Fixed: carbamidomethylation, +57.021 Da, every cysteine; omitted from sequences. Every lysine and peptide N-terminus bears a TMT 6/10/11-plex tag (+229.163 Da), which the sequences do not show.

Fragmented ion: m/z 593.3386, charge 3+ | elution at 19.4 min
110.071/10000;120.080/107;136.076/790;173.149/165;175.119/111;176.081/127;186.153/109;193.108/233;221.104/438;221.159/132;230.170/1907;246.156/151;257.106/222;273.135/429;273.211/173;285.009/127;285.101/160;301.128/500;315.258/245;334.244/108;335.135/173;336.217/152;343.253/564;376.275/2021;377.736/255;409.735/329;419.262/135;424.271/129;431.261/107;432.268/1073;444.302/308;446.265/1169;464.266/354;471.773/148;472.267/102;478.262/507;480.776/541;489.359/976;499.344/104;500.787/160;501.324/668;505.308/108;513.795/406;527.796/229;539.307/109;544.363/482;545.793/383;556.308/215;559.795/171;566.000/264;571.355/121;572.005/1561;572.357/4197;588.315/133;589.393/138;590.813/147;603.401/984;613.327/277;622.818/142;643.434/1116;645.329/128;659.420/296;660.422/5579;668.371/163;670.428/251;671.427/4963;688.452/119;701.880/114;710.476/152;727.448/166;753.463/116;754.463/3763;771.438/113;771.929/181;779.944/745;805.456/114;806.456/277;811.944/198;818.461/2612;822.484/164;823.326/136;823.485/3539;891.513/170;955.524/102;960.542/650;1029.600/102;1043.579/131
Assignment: LTGAVM[+15.9949]HYGNLK
Certainty: 0.99
Modifications: oxidation on M6
Chemical formula: C74[13C]8H134N18[15N]2O21S
Precursor mass error: -1.3 ppm
Assigned peaks: 110.071: H immonium | 136.076: Y immonium | 230.170: tag ion | 257.106: int. M[+15.9949]H-CO | 273.135: int. HY-CO | 285.101: int. M[+15.9949]H | 301.128: int. HY | 315.258: a1 | 335.135: int. YGN | 343.253: b1 | 376.275: y1 | 444.302: b2 | 472.267: y6-NH3++ | 478.262: b7++ | 480.776: y6++ | 489.359: y2 | 501.324: b3 | 544.363: a4 | 559.795: b8++ | 572.005: precursor-CH4SO+++ | 572.357: b4 | 603.401: y3 | 643.434: a5 | 645.329: b10++ | 660.422: y4 | 671.427: b5 | 754.463: b6-CH4SO | 806.456: y5-NH3 | 818.461: b6 | 823.485: y5 | 955.524: b7 | 960.542: y6 | 1043.579: y7-CH4SO

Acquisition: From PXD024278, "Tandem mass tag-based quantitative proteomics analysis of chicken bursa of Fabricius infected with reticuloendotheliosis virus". Species sampled: Gallus gallus. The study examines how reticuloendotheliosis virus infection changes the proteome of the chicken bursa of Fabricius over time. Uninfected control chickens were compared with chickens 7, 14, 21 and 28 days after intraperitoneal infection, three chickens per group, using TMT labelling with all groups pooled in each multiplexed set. Experimental condition: strain: specific-pathogen-free chicken; material: bursa of Fabricius; fraction: 5. The proteins underwent trypsin digestion. Precursors were fragmented using HCD; instrument: Q Exactive Plus.